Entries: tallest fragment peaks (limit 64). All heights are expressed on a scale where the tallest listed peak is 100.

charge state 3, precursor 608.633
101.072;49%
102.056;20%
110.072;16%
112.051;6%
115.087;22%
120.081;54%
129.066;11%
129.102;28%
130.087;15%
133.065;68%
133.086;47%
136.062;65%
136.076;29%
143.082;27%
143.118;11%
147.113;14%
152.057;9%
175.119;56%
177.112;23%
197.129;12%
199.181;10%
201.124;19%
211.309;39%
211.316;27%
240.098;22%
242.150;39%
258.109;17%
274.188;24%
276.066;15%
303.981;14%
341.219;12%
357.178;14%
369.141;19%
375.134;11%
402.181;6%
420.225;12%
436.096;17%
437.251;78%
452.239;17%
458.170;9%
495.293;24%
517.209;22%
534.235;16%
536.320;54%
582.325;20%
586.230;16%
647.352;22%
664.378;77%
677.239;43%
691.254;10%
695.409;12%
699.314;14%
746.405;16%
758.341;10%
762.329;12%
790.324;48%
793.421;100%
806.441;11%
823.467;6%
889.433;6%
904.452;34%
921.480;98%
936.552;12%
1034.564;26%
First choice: AAVC(cam)DC(cam)ILQEQVYVR
Match probability: 99%
PTMs: carbamidomethylation on C4 and carbamidomethylation on C6
Molecular formula: C77H126N22O25S2
Theoretical neutral mass: 1822.8706 Da
Explained intensity: 59%
From protein: Large ribosomal subunit protein mL65 (Mrps30, Q9D0G0)
Taxon: Mus musculus
Precursor neutral mass: 1822.877 Da
Fragment matches:
* 101.072 = immonium Q
* 102.056 = immonium E
* 115.087 = a(2)
* 136.076 = immonium Y
* 143.082 = b(2)
* 175.119 = y(1)
* 240.098 = int(QE-H2O)
* 242.150 = b(3)
* 258.109 = int(QE)
* 274.188 = y(2)
* 276.066 = int(C(cam)D)
* 357.178 = int(EQV)
* 375.134 = int(VC(cam)D)
* 402.181 = b(4)
* 420.225 = y(3)-NH3
* 436.096 = int(C(cam)DC(cam))
* 437.251 = y(3)
* 452.239 = y(7)-H2O²⁺
* 517.209 = b(5)
* 536.320 = y(4)
* 647.352 = y(5)-NH3
* 664.378 = y(5)
* 677.239 = b(6)
* 762.329 = a(7)
* 790.324 = b(7)
* 793.421 = y(6)
* 904.452 = y(7)-NH3
* 921.480 = y(7)
* 1034.564 = y(8)

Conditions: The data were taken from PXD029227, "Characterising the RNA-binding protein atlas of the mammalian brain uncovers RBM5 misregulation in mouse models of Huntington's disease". Organism of origin: Mus musculus. Sample details: material: brain hemisphere dissociated cells; genotype: wild type (R6/2 littermate); treatment: UV cross-linked (254 nm); extract: oligo(dT) pull-down of RNA-bound peptides; method: Q Exactive HF, C18 nanoLC, DDA. The enzyme used for digestion was trypsin. The fragments were produced by HCD.